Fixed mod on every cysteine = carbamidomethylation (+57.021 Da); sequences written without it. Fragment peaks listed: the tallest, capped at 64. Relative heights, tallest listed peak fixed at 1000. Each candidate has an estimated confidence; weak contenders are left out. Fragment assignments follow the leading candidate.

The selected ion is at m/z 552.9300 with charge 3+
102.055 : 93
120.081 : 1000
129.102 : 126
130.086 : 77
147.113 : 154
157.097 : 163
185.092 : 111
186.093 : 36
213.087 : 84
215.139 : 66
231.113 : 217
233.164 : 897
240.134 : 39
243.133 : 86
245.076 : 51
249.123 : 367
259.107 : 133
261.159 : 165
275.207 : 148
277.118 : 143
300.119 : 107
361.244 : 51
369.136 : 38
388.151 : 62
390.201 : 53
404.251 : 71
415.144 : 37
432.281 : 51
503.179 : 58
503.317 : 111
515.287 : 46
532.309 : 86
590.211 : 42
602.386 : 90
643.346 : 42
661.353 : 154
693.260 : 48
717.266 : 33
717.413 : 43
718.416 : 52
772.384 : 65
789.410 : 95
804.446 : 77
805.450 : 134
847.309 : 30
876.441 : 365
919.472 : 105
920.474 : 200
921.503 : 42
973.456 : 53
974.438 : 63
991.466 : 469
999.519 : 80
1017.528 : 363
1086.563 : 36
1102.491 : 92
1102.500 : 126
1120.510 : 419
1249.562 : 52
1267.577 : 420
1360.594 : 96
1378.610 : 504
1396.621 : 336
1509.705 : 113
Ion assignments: {"y1+ +K": 147.113, "y2+ +K": 275.207, "y3+ +E": 404.251, "y4+ +Q": 532.309, "y5+ +E": 661.353, "y6+ +Q": 789.410, "y7+ +S": 876.441, "y8+ +D": 991.466, "y9+ +E": 1120.510, "y10+ +F": 1267.577, "y11+ +E": 1396.621, "y12+ +I": 1509.705, "b2+ +FI": 261.159, "b3+ +E": 390.201, "y1-H2O+": 129.102, "y1-NH3+": 130.086, "y4-NH3+": 515.287, "y5-H2O+": 643.346, "y6-NH3+": 772.384, "y8-H2O+": 973.456, "y8-NH3+": 974.438, "y9-H2O+": 1102.500, "y10-H2O+": 1249.562, "y11-H2O+": 1378.610, "a2+": 233.164, "internal-IE-CO": 215.139, "internal-IE": 243.133, "internal-ED": 245.076, "internal-EF-CO": 249.123, "internal-EF-H2O": 259.107, "internal-EF": 277.118, "Imm-E": 102.055, "Imm-F": 120.081}
Proposed peptides:
1. FIEFEDSQEQEKK (confidence 0.99)
Elemental formula: C73H109N17O27
Monoisotopic mass: 1655.7679 Da
Precursor error: +0.2 ppm
Residues whose order the peaks leave open: none

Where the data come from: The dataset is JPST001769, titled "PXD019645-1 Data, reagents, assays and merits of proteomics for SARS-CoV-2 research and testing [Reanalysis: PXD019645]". Digestion was done with trypsin. Acquired on Orbitrap Fusion Lumos.